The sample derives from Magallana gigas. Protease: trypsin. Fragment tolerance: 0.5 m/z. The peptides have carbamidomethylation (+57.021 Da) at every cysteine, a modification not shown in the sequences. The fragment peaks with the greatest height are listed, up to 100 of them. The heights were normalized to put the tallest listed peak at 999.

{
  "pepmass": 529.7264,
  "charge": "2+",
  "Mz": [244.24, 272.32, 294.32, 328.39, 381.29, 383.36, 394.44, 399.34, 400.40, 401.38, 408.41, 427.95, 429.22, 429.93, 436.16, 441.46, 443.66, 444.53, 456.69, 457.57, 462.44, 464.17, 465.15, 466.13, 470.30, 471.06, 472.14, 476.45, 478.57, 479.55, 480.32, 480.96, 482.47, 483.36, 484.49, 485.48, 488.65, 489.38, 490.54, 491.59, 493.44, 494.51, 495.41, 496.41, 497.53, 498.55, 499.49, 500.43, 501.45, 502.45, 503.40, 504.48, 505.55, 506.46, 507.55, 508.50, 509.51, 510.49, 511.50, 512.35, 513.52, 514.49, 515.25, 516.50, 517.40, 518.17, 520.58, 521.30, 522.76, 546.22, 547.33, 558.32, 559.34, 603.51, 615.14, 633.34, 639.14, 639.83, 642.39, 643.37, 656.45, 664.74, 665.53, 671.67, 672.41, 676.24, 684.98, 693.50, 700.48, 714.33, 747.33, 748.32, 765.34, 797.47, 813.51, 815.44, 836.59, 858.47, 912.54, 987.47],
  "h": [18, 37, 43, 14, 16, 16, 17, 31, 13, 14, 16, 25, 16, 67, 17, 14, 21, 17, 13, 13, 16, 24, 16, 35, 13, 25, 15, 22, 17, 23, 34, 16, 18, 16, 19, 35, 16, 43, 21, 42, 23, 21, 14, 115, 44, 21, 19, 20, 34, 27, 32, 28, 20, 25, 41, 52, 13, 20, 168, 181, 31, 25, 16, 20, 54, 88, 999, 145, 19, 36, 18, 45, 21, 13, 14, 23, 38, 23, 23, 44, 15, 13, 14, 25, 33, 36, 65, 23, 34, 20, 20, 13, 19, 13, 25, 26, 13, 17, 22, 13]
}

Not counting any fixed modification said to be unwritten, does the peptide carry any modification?
Yep: oxidation on M5.

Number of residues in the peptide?
Residue count: 9.

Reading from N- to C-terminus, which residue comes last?
Lysine, K.

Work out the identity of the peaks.
294.32 = y2, 496.41 = y4, 643.37 = y5, 815.44 = y7, 546.22 = b5-NH3, 633.34 = b6-NH3, 520.58 = parent-H2O++, 497.53 = y4 isotope

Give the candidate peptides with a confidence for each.
QDTAM(+15.99)SDFK
Assignment confidence: almost certain

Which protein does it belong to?
Uncharacterized protein (A0A8W8N5J1), residues 262 to 270 (shared; other genes: 1).

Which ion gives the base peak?
The ion parent-H2O++ accounts for m/z 520.58: the whole peptide after loss of water.